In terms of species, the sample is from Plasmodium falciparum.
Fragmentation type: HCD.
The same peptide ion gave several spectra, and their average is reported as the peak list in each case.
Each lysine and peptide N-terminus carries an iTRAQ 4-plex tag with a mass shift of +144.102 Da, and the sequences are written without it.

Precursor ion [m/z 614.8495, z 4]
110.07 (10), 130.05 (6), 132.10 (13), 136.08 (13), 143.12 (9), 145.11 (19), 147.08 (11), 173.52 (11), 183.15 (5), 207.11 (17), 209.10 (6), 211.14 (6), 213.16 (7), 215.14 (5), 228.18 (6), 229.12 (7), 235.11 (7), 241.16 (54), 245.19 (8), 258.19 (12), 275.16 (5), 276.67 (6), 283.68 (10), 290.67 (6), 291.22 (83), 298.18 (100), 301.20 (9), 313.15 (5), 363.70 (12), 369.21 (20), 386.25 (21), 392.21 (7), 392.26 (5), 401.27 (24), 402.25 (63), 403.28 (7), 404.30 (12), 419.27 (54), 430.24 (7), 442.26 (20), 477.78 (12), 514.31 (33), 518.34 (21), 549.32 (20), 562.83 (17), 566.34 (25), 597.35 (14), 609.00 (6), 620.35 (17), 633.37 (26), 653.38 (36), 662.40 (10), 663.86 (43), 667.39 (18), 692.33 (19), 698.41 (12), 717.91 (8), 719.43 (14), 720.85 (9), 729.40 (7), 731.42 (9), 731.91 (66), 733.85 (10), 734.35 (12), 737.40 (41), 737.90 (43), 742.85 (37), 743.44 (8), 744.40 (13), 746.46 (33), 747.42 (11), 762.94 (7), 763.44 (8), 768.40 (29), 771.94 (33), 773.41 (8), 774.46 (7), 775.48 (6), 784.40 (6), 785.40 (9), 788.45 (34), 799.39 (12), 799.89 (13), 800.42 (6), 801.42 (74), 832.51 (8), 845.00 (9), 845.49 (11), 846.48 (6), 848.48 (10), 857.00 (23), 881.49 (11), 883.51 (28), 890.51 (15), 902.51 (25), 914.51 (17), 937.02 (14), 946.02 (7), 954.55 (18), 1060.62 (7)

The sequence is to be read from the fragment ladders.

In neutral form, the 4+ precursor at m/z 614.8495 has a mass of 2455.369 Da.

Here is the y series, read from the C-terminus and starting from water plus a proton (19.018):
y1 291.22: +272.20 = K(+144.10)
y2 419.27: +128.05 = Q
y3 566.34: +147.07 = F
y4 653.38: +87.04 = S
y5 768.40: +115.02 = D
y6 881.49: +113.09 = L/I
Step from the final y ion to the whole peptide (MH+): 1574.89 = a gap (residues unknown)

Beginning at a proton (1.007), read the b ions from the N-terminus:
b1 258.19: +257.18 = L/I with the terminal +144.10
b2 386.25: +128.06 = Q
b3 514.31: +128.06 = Q
b5 744.40: +230.09 = a gap, perhaps E + T, or M + V
b6 801.42: +57.02 = G
b7 914.51: +113.09 = L/I

Across the two ladders, b 914.51 to the complement of y 881.49: 661.38 = a gap (residues unknown)

That gives LQQ[gap 230.09]GL[gap 661.38]LDSFQK; these steps do not settle the rest. I and L are not distinguished.

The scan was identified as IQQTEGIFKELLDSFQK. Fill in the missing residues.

TE accounts for the 230.09 gap (calc. 230.090).
FK(itraq4)EL accounts for the 661.38 gap (calc. 661.392).
The peptide's calculated mass is 2455.369 Da.

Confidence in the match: 0.99
Labelled peaks: y1 = 291.22, y2 = 419.27, y3 = 566.34, y3++ = 283.68, y4 = 653.38, y5 = 768.40, y6 = 881.49, y9++ = 698.41, y10++ = 771.94, y12++ = 857.00, b1 = 258.19, b2 = 386.25, b3 = 514.31, b5 = 744.40, b6 = 801.42, b7 = 914.51, b9++ = 667.39, b10++ = 731.91, b11++ = 788.45, b12++ = 845.00, b13++ = 902.51, b14++ = 946.02, y2-H2O = 401.27, y2-NH3 = 402.25, y3-NH3 = 549.32, y3-NH3++ = 275.16, y10-H2O++ = 762.94, y12-NH3++ = 848.48, b4-H2O = 597.35, b6-NH3 = 784.40, b14-H2O++ = 937.02, internal-SF-CO = 207.11, internal-LD = 229.12, internal-SF = 235.11, internal-IFKE = 662.40, tag ion = 145.11, y10-H2O++ isotope = 763.44, b12++ isotope = 845.49